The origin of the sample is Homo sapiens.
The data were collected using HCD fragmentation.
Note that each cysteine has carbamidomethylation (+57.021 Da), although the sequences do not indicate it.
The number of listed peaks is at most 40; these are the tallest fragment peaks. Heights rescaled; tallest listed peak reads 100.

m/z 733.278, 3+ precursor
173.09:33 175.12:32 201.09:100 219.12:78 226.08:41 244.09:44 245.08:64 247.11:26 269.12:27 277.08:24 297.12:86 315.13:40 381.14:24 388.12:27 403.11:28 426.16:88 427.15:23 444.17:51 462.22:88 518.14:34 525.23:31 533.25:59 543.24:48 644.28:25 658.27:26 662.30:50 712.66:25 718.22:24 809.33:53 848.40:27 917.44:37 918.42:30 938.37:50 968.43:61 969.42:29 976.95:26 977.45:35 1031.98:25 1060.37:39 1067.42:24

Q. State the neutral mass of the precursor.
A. 2196.812 Da; that is (m/z − 1.00728) times 3.

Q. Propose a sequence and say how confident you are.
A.
1. ENAEVDGDDDAEEM[Oxidation]EAKAED	0.99

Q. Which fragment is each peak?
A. 173.09 int(AE-CO), 201.09 int(AE), 226.08 b2-H2O, 244.09 b2, 245.08 y2-H2O, 277.08 int(EM[Oxidation]), 297.12 b3-H2O, 315.13 b3, 403.11 int(DGDD), 426.16 b4-H2O, 444.17 b4, 462.22 y4, 525.23 b5-H2O, 533.25 y5, 543.24 b5, 644.28 y6-H2O, 658.27 b6, 662.30 y6, 809.33 y7, 938.37 y8, 1060.37 b10, 1067.42 y9